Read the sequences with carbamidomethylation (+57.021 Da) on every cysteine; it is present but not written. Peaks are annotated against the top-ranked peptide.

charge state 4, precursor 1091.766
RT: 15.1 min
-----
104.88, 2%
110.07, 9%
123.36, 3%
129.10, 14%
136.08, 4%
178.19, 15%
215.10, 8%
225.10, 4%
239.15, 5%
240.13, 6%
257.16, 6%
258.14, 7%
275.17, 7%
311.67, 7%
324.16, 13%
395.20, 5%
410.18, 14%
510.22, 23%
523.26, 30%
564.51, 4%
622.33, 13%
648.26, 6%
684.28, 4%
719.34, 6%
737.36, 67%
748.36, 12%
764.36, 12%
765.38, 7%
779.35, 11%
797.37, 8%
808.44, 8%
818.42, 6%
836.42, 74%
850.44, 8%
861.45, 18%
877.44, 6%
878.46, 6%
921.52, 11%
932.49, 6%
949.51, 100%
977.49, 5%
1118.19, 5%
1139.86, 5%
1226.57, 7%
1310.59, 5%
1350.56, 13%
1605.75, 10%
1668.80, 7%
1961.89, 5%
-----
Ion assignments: 275.17 (y2) | 764.36 (y7) | 877.44 (y8) | 1226.57 (y11) | 225.10 (b2) | 410.18 (b4) | 523.26 (b5) | 622.33 (b6) | 311.67 (b6^2) | 737.36 (b7) | 836.42 (b8) | 949.51 (b9) | 129.10 (y1-18) | 257.16 (y2-18) | 258.14 (y2-17) | 719.34 (b7-18) | 818.42 (b8-18) | 932.49 (b9-17) | 215.10 (int. VD) | 324.16 (int. PPE) | 510.22 (int. PPEAD) | 110.07 (immonium H) | 136.08 (immonium Y)
Sequence: HSNALVDVLPPEADSSIMMLTSDQKPDVM[Oxidation]YADIGGM[Oxidation]DIQK [35%]; or HSNALVDVLPPEADSSIMM[Oxidation]LTSDQKPDVMYADIGGM[Oxidation]DIQK [25%]; or HSNALVDVLPPEADSSIM[Oxidation]MLTSDQKPDVMYADIGGM[Oxidation]DIQK [25%]
Neutral mass: 4363.035 Da

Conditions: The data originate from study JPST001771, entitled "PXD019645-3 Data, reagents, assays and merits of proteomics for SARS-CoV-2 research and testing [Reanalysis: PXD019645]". Experimental condition: material: cells. enzyme=trypsin. Source instrument: Orbitrap Fusion Lumos.